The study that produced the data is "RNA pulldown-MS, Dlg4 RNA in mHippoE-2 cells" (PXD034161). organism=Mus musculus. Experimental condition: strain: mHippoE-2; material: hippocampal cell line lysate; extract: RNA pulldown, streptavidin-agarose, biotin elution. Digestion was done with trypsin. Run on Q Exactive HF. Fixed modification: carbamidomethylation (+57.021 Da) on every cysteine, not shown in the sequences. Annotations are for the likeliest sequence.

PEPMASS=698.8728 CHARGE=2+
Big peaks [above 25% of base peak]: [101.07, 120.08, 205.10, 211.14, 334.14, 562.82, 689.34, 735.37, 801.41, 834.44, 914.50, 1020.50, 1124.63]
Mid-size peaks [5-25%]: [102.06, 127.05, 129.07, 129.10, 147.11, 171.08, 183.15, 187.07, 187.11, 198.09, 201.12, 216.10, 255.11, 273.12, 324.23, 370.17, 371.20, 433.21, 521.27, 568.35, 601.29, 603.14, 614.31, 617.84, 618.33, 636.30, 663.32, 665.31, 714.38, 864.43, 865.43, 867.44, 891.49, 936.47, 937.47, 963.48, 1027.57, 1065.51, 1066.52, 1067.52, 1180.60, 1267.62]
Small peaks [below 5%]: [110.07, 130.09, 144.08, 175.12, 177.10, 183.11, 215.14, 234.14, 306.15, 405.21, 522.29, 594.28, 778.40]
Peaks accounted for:
y1	147.11
y2	234.14
y3	371.20
y5	601.29
y6	714.38
y7	801.41
y8	914.50
y9	1027.57
y10	1124.63
y10^2	562.82
b3	273.12
b4	370.17
y1-H2O	129.10
y1-NH3	130.09
y11-H2O^2	617.84
y11-NH3^2	618.33
b2-H2O	127.05
b3-H2O	255.11
int(PLI)	324.23
Q immonium	101.07
E immonium	102.06
H immonium	110.07
Putative IDs:
- GSQPLISLTEHSK: 99%
Modified residues: none; Share of listed intensity explained: 45%; Backbone bonds with an ion: 9 of 12; Protein match: WD repeat-containing protein 76 (Wdr76, A6PWY4); Taxon: Mus musculus; Observed mass: 1395.731 Da; Order taken from the database: G1-Q3, T9-E10